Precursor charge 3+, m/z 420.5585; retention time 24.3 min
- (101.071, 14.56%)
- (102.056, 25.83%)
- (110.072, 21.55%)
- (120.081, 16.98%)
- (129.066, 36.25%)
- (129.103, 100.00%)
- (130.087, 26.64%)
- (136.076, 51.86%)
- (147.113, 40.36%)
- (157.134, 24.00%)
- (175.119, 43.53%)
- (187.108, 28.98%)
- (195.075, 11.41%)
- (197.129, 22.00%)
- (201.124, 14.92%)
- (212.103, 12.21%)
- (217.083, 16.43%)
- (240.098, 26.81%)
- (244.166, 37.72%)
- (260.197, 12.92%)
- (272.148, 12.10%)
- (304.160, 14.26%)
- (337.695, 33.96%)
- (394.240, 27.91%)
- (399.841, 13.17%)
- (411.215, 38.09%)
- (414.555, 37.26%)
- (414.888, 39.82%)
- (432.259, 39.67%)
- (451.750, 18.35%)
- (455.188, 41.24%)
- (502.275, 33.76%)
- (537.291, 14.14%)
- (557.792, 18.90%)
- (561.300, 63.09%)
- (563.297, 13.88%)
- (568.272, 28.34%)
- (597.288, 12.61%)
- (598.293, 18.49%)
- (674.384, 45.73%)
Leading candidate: QQTDILEKER, probability 99%
Mass error: +1.5 ppm
Protein's organism: Homo sapiens
Matched peaks:
- (101.071, 14.56%) <a1+>
- (102.056, 25.83%) <immonium E>
- (110.072, 21.55%) <unknown>
- (120.081, 16.98%) <unknown>
- (129.066, 36.25%) <unknown>
- (129.103, 100.00%) <unknown>
- (130.087, 26.64%) <unknown>
- (136.076, 51.86%) <unknown>
- (147.113, 40.36%) <unknown>
- (157.134, 24.00%) <unknown>
- (175.119, 43.53%) <y1+>
- (187.108, 28.98%) <unknown>
- (195.075, 11.41%) <unknown>
- (197.129, 22.00%) <unknown>
- (201.124, 14.92%) <unknown>
- (212.103, 12.21%) <unknown>
- (217.083, 16.43%) <internal TD>
- (240.098, 26.81%) <b2-NH3+>
- (244.166, 37.72%) <unknown>
- (260.197, 12.92%) <unknown>
- (272.148, 12.10%) <y4-H2O++>
- (304.160, 14.26%) <y2+>
- (337.695, 33.96%) <y5++>
- (394.240, 27.91%) <y6++>
- (399.841, 13.17%) <unknown>
- (411.215, 38.09%) <unknown>
- (414.555, 37.26%) <prec-H2O+++>
- (414.888, 39.82%) <prec-NH3+++>
- (432.259, 39.67%) <y3+>
- (451.750, 18.35%) <y7++>
- (455.188, 41.24%) <b4-H2O+>
- (502.275, 33.76%) <y8++>
- (537.291, 14.14%) <unknown>
- (557.792, 18.90%) <y9-NH3++>
- (561.300, 63.09%) <y4+>
- (563.297, 13.88%) <unknown>
- (568.272, 28.34%) <b5-H2O+>
- (597.288, 12.61%) <unknown>
- (598.293, 18.49%) <unknown>
- (674.384, 45.73%) <y5+>

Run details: The sample is from Homo sapiens. Experimental condition: strain: HEK293T; medium: DMEM with 10% fetal calf serum and 2 mM glutamine; method: Q Exactive, HCD, label-free. Cleavage enzyme: trypsin. MS2 fragmentation method: HCD.